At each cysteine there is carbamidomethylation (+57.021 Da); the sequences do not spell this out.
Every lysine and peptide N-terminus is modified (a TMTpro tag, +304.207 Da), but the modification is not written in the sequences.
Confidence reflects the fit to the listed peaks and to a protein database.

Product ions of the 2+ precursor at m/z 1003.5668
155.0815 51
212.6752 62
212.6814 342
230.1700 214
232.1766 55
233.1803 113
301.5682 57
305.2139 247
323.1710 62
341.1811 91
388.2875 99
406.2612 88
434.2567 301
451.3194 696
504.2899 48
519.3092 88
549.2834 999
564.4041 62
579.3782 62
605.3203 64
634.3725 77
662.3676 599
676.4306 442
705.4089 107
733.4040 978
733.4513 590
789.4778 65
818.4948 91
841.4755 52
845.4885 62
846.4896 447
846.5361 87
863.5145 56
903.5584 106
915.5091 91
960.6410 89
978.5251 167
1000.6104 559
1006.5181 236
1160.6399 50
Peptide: EDLALCPGLGPQK
Chance of being right: 99%
Modified residues: only the fixed ones; Calculated mass: 2005.1163 Da; Error: +1.3 ppm; Share of listed intensity explained: 80%; Bond coverage: 12 of 12; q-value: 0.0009; Organism: Rattus norvegicus; Observed mass: 2005.119 Da; Residues the ladder does not order: none
What each peak is:
155.0815 51 int PG
212.6752 62 ?
212.6814 342 ?
230.1700 214 ?
232.1766 55 ?
233.1803 113 ?
301.5682 57 ?
305.2139 247 whole tag
323.1710 62 ?
341.1811 91 ?
388.2875 99 ?
406.2612 88 a1
434.2567 301 b1
451.3194 696 y1
504.2899 48 ?
519.3092 88 ?
549.2834 999 b2
564.4041 62 ?
579.3782 62 y2
605.3203 64 ?
634.3725 77 a3
662.3676 599 b3
676.4306 442 y3
705.4089 107 a4
733.4040 978 b4
733.4513 590 y4
789.4778 65 ?
818.4948 91 a5
841.4755 52 ?
845.4885 62 ?
846.4896 447 b5
846.5361 87 y5
863.5145 56 ?
903.5584 106 y6
915.5091 91 ?
960.6410 89 ?
978.5251 167 a6
1000.6104 559 y7
1006.5181 236 b6
1160.6399 50 y8

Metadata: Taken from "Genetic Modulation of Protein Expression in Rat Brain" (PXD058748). Species sampled: Rattus norvegicus. Conditions of this sample: material: whole brain. enzyme=trypsin. The peptide ions were fragmented by HCD; the mass spectrometer was Orbitrap Fusion.